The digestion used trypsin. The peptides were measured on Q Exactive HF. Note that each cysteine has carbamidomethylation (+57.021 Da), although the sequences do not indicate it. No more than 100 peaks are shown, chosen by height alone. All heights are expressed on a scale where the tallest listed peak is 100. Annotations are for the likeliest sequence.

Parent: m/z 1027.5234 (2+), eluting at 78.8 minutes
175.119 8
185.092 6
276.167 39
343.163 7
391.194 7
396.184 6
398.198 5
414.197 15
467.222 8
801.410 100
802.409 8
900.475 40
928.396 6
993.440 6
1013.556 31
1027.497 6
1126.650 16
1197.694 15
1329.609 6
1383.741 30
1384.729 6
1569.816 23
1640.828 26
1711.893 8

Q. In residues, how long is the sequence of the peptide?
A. A total of 21 residues.

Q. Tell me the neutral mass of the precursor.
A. From (m/z − 1.00728) × 2 we get 2053.032 Da.

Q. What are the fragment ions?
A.
| m/z | ion |
|---|---|
| 175.119 | y1 +R |
| 276.167 | y2 +T |
| 391.194 | y3 +D |
| 801.410 | y7 |
| 900.475 | y8 +V |
| 1013.556 | y9 +L |
| 1126.650 | y10 +L |
| 1197.694 | y11 +A |
| 1383.741 | y13 +GE |
| 1569.816 | y15 +GE |
| 1640.828 | y16 +A |
| 1711.893 | y17 +A |
| 185.092 | b2 +SP |
| 343.163 | b4 +SA |
| 414.197 | b5 +A |
| 928.396 | b11 |
| 396.184 | b5-H2O |
| 467.222 | b6-H2O |
| 802.409 | y7 M+1 |

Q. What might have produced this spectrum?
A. SPSAAAGEGEALLVPVVDDTR (prob. 99%)

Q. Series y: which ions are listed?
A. y1, y2, y3, y7, y8, y9, y10, y11, y13, y15, y16 and y17.